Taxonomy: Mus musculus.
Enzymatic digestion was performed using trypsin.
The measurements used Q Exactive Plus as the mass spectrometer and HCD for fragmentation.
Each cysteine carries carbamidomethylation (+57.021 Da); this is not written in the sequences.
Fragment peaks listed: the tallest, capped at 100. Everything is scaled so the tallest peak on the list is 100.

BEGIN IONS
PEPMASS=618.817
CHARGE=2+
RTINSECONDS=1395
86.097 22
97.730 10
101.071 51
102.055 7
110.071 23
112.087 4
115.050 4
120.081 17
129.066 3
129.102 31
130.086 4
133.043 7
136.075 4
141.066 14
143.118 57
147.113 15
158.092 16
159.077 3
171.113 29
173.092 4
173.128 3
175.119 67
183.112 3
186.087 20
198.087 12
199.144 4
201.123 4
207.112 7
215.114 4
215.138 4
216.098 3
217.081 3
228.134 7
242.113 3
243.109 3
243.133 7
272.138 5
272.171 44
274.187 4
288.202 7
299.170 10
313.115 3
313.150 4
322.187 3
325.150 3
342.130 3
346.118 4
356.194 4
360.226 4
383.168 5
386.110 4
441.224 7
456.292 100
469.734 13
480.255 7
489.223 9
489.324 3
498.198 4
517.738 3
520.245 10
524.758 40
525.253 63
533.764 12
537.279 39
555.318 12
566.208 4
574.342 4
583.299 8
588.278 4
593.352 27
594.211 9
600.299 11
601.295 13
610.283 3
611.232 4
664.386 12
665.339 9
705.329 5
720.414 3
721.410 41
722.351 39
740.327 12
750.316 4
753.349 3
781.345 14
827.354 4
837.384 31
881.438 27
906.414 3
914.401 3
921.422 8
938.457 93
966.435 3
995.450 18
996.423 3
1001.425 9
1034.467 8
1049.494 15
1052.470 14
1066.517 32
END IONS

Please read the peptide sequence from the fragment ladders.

For the precursor at m/z 618.817 in charge state 2+, the neutral mass is 1235.619 Da.

Here is the y series, read from the C-terminus and starting from water plus a proton (19.018):
y1 175.119: +156.101 = R
y2 288.202: +113.083 = L/I
y4 456.292: +168.090 = a gap that may be A + P (this step gives no order)
y5 593.352: +137.060 = H
y6 664.386: +71.034 = A
y7 721.410: +57.024 = G
y8 881.438: +160.028 = C(+57.02)
y9 938.457: +57.019 = G
y10 1066.517: +128.060 = Q
Last y ion to whole peptide (MH+): 170.11 = a gap that may be A + V, or G + L/I (this step gives no order)

We read the b series from the N-terminus, starting from a proton (1.007):
b2 171.113: +170.106 = a gap that may be A + V, or G + L/I (this step gives no order)
b3 299.170: +128.057 = Q
b4 356.194: +57.024 = G
b ion 781.345: +425.151 = residues not identified by this step

These singly charged ions give only part of the sequence: [170.106]QGCGAH[168.090]LR. Each L may be isoleucine.

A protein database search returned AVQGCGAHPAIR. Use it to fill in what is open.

170.106: AV, 170.106 by calculation
168.090: PA, 168.090 by calculation
Total: 1235.619 Da calculated, 1235.619 Da from the precursor.

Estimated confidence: 0.99
Assigned peaks:
175.119  y1+
288.202  y2+
456.292  y4+
593.352  y5+
664.386  y6+
721.410  y7+
881.438  y8+
441.224  y8++
938.457  y9+
469.734  y9++
1066.517  y10+
533.764  y10++
583.299  y11++
171.113  b2+
299.170  b3+
356.194  b4+
781.345  b8+
158.092  y1-NH3+
1049.494  y10-NH3+
525.253  y10-NH3++
143.118  a2+
753.349  a8+
129.066  GA internal
228.134  VQ internal
346.118  QGC internal
86.097  immonium L/I
101.071  immonium Q
110.071  immonium H
112.087  immonium R-NH3
133.043  immonium C(cam)
Apparently also in the isolation window: GGAGGTDGQGGTFR/2 at m/z 619.28, with b2+ 115.050, b3+ 186.087, b4+ 243.109, y2+ 322.187, y4+ 480.255, y5+ 537.279, y6+ 665.339, y8+ 837.384, y10+ 995.450, y11+ 1052.470